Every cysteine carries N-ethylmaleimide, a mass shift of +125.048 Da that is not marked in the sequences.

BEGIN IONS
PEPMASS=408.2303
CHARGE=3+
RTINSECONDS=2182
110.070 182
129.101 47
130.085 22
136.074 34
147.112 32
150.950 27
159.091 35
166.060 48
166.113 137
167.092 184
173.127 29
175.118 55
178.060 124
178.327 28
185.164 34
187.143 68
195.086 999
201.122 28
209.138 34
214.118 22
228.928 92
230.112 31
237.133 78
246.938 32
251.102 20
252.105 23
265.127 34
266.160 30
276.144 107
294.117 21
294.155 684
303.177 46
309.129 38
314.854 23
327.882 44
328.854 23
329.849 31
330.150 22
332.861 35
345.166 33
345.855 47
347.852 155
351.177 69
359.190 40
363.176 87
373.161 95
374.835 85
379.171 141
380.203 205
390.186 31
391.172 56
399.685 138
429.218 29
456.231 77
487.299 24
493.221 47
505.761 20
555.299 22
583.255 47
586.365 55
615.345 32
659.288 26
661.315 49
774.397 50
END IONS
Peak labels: 110.070: H immonium | 129.101: y1-H2O | 130.085: y1-NH3 | 147.112: y1 | 185.164: a2 | 359.190: y3 | 456.231: y9^2 | 505.761: y10^2 | 555.299: y11^2 | 661.315: y7 | 774.397: y8
Best match: LVVHLSGSAPDK (0.90)
Modifications: none
Molecular formula: C54H91N15O17
Monoisotopic mass: 1221.6717 Da
Precursor mass error: -2.2 ppm
Share of listed intensity explained: 11%
Precursor neutral mass: 1221.669 Da
Order not fixed by the main ion series: S6-A9, P10-D11

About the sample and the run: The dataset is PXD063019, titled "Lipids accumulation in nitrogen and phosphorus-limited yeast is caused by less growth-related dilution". Species in the dataset: Yarrowia lipolytica and Rhodotorula toruloides. Recorded for this sample: strain: IFO0880; material: cells; method: label-free data-dependent acquisition, Orbitrap Fusion Lumos. The enzyme used for digestion was trypsin. Method used for fragmentation: HCD.